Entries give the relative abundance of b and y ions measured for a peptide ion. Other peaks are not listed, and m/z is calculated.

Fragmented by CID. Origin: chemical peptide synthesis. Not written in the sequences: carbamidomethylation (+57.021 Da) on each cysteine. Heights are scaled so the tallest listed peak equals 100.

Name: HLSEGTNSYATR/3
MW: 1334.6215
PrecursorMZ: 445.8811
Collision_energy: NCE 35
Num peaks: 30
126.079 1 b2²⁺
174.106 1 y3²⁺
175.119 2 y1
234.116 1 b4²⁺
251.150 5 b2
255.637 9 y4²⁺
262.627 1 b5²⁺
276.167 12 y2
299.153 15 y5²⁺
313.151 11 b6²⁺
347.204 100 y3
356.175 18 y6²⁺
370.172 6 b7²⁺
406.698 3 y7²⁺
413.688 43 b8²⁺
467.225 4 b4
495.220 15 b9²⁺
510.267 40 y4
524.246 9 b5
530.738 11 b10²⁺
543.247 1 y10²⁺
581.262 5 b11²⁺
597.299 20 y5
625.294 18 b6
711.342 5 y6
739.337 12 b7
812.390 1 y7
826.369 6 b8
869.411 1 y8
989.432 1 b9

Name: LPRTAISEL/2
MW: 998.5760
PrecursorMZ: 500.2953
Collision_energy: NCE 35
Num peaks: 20
211.144 1 b2
261.145 7 y2
270.169 1 b5²⁺
326.711 1 b6²⁺
348.177 29 y3
367.245 7 b3
370.227 4 b7²⁺
395.227 1 y7²⁺
434.748 91 b8²⁺
443.753 22 y8²⁺
461.261 6 y4
468.293 4 b4
532.298 1 y5
539.330 21 b5
633.345 4 y6
652.414 100 b6
739.446 44 b7
789.446 5 y7
868.489 52 b8
886.499 6 y8

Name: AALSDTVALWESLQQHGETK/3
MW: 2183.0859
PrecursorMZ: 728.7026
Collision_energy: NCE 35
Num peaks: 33
248.160 1 y2
256.166 3 b3
286.145 1 y5²⁺
343.198 2 b4
414.204 1 y7²⁺
434.225 1 y4
458.225 3 b5
470.746 1 y8²⁺
514.262 1 y9²⁺
559.272 2 b6
571.283 1 y5
578.783 1 y10²⁺
658.341 3 b7
671.823 2 y11²⁺
699.342 4 y6
763.884 17 y13²⁺
813.418 8 y14²⁺
827.401 1 y7
842.462 1 b9
863.942 16 y15²⁺
875.942 1 b16²⁺
921.455 35 y16²⁺
940.485 1 y8
964.971 100 y17²⁺
968.974 1 b18²⁺
1019.497 3 b19²⁺
1021.513 75 y18²⁺
1027.517 1 y9
1028.541 1 b10
1057.032 5 y19²⁺
1156.559 1 y10
1244.616 1 b12
1342.639 1 y11

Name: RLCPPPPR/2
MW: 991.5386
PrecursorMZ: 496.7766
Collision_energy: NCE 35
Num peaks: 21
175.119 22 y1
233.642 1 y4²⁺
264.142 28 b4²⁺
270.192 8 b2
272.172 11 y2
282.169 5 y5²⁺
312.668 25 b5²⁺
361.194 7 b6²⁺
362.184 4 y6²⁺
369.224 8 y3
409.721 3 b7²⁺
418.726 2 y7²⁺
430.223 100 b3
466.277 30 y4
527.276 27 b4
563.330 72 y5
624.329 27 b5
721.381 25 b6
723.361 29 y6
818.434 35 b7
836.445 47 y7

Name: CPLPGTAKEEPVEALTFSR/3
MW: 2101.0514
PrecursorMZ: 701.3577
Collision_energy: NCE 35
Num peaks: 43
205.113 1 y3²⁺
258.091 2 b2
262.151 1 y2
312.179 2 y5²⁺
371.175 34 b3
409.219 4 y3
412.219 1 y7²⁺
413.218 1 b8²⁺
468.228 1 b4
477.739 1 b9²⁺
510.267 20 y4
510.280 20 y9²⁺
525.249 2 b5
542.261 6 b10²⁺
623.351 10 y5
626.297 7 b6
639.322 4 y11²⁺
640.321 5 b12²⁺
694.388 9 y6
697.334 1 b7
738.888 1 y13²⁺
740.361 5 b14²⁺
789.412 1 y14²⁺
796.903 3 b15²⁺
817.923 5 y15²⁺
823.431 14 y7
825.429 3 b8
847.427 1 b16²⁺
866.449 100 y16²⁺
920.961 3 b17²⁺
922.991 10 y17²⁺
964.477 2 b18²⁺
971.518 3 y18²⁺
1019.552 14 y9
1083.514 5 b10
1148.595 2 y10
1180.567 1 b11
1277.637 3 y11
1279.635 1 b12
1405.732 1 y12
1476.769 1 y13
1479.715 1 b14
1577.817 1 y14

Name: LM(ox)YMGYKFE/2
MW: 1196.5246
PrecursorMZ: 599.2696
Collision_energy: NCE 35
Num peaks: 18
261.127 18 b2
295.129 15 y2
423.224 22 y3
424.190 23 b3
452.209 2 b7²⁺
469.210 1 y7²⁺
525.743 13 b8²⁺
542.728 7 y8²⁺
555.231 15 b4
586.287 8 y4
612.252 3 b5
643.309 38 y5
774.349 27 y6
775.315 29 b6
903.410 17 b7
937.412 100 y7
1050.479 14 b8
1084.448 3 y8

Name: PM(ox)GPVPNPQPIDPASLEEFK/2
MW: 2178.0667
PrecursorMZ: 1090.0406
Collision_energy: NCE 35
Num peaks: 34
399.170 1 b4
423.224 1 y3
498.238 14 b5
552.266 3 y4
595.291 1 b6
665.350 3 y5
687.351 1 y12²⁺
709.334 19 b7
752.383 5 y6
806.387 1 b8
823.420 2 y7
890.959 2 y16²⁺
920.472 100 y8
934.445 19 b9
939.486 4 y17²⁺
1031.498 1 b10
1035.499 12 y9
1041.514 4 y19²⁺
1144.582 9 b11
1148.583 1 y10
1245.636 34 y11
1259.609 69 b12
1356.662 2 b13
1373.695 1 y12
1427.699 2 b14
1470.747 32 y13
1514.731 2 b15
1584.790 3 y14
1627.815 2 b16
1681.843 38 y15
1756.857 2 b17
1780.912 1 y16
1885.900 5 b18
1934.986 2 y18

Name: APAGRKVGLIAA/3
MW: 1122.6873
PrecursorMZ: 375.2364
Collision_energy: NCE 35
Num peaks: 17
161.092 6 y2
169.097 3 b2
227.132 1 b5²⁺
274.176 1 y3
291.180 1 b6²⁺
297.156 62 b4
336.226 28 y7²⁺
369.224 13 b8²⁺
387.260 1 y4
414.277 1 y8²⁺
425.767 1 b9²⁺
442.787 2 y9²⁺
444.282 1 y5
478.306 39 y10²⁺
482.309 23 b10²⁺
517.827 100 b11²⁺
526.832 18 y11²⁺

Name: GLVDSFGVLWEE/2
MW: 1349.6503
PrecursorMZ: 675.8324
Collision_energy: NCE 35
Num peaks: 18
270.181 2 b3
277.103 8 y2
385.208 5 b4
463.182 23 y3
472.240 8 b5
576.266 98 y4
619.309 29 b6
676.330 1 b7
732.356 38 y6
775.398 100 b8
879.425 14 y7
888.483 28 b9
966.457 12 y8
1074.562 23 b10
1081.484 11 y9
1180.552 1 y10
1203.604 10 b11
1293.636 1 y11

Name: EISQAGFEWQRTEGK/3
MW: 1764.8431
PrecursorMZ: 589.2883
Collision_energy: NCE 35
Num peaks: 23
167.092 1 y3²⁺
204.134 2 y2
243.134 2 b2
295.666 1 y5²⁺
330.166 1 b3
333.177 1 y3
434.225 1 y4
452.735 9 y7²⁺
458.225 4 b4
517.257 19 y8²⁺
529.262 2 b5
619.302 100 y10²⁺
654.820 88 y11²⁺
666.820 2 b11²⁺
718.849 13 y12²⁺
733.352 1 b7
762.365 41 y13²⁺
810.376 1 b14²⁺
862.394 1 b8
904.464 1 y7
1033.506 1 y8
1048.473 11 b9
1180.575 1 y9

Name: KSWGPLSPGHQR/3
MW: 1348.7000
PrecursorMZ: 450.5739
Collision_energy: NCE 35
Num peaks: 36
152.092 1 y2²⁺
175.119 4 y1
216.134 2 b2
220.622 11 y3²⁺
230.121 1 b4²⁺
249.133 3 y4²⁺
278.648 3 b5²⁺
297.659 100 y5²⁺
303.178 9 y2
335.190 2 b6²⁺
341.175 26 y6²⁺
378.706 16 b7²⁺
397.717 2 y7²⁺
402.214 4 b3
427.232 2 b8²⁺
440.236 11 y3
446.243 1 y8²⁺
459.235 7 b4
474.754 23 y9²⁺
497.258 16 y4
524.272 5 b10²⁺
556.288 3 b5
567.794 28 y10²⁺
588.301 3 b11²⁺
594.311 58 y5
611.310 97 y11²⁺
669.372 17 b6
681.343 13 y6
756.404 28 b7
794.427 1 y7
853.457 1 b8
891.480 2 y8
910.478 1 b9
948.501 3 y9
1047.537 1 b10
1175.596 1 b11

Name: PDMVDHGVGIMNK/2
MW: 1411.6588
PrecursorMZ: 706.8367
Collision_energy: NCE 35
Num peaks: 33
213.087 10 b2
261.156 12 y2
331.189 2 y6²⁺
344.127 21 b3
348.145 1 b6²⁺
392.196 20 y3
426.189 3 b8²⁺
428.229 4 y8²⁺
443.196 11 b4
454.700 6 b9²⁺
485.742 3 y9²⁺
505.280 8 y4
511.242 6 b10²⁺
535.277 6 y10²⁺
558.223 42 b5
562.302 36 y5
600.797 100 y11²⁺
633.784 12 b12²⁺
658.310 25 y12²⁺
661.370 14 y6
695.282 30 b6
718.392 41 y7
752.303 9 b7
851.372 33 b8
855.451 71 y8
908.393 11 b9
970.477 51 y9
1021.477 49 b10
1069.546 17 y10
1152.518 34 b11
1200.586 11 y11
1266.561 13 b12
1315.613 1 y12